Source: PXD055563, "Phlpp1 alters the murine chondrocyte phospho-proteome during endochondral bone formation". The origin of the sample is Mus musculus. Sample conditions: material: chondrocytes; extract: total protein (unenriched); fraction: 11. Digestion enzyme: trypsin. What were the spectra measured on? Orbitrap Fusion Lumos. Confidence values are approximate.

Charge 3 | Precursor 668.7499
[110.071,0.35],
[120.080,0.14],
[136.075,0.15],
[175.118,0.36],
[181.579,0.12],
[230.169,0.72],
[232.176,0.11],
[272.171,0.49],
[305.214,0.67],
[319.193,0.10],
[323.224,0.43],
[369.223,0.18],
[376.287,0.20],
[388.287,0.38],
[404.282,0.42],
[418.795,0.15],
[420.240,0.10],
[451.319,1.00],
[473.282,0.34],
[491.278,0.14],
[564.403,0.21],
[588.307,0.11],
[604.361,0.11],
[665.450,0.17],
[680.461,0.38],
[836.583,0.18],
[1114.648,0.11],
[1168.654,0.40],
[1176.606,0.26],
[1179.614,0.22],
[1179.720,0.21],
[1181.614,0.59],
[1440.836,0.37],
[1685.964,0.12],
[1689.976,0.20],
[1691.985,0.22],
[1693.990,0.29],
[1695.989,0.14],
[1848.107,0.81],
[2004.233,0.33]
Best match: (+304.21)-VK(+304.21)PTSSMTIK(+304.21)
Conf.: 0.99
Mods: a TMTpro tag on the N-terminus, a TMTpro tag on K2 and a TMTpro tag on K10; Chemical formula: C71[13C]21H161N15[15N]6O24S; Calculated mass: 2003.2271 Da; Error: +0.4 ppm; Backbone bonds with an ion: 5 of 9; Source protein: Tumor susceptibility gene 101 protein (Tsg101, Q61187); Location: 89-98; Organism: Mus musculus; Residues whose order the peaks leave open: P3-M7
Assigned peaks:
ion	m/z
y1 +K(+304.21)	451.319
y2 +I	564.403
y3 +T	665.450
y8	1168.654
b1 +(+304.21)-V	404.282
b2 +K(+304.21)	836.583
b2++	418.795
b8	1440.836
a1	376.287
precursor	2004.233
cleaved tag	305.214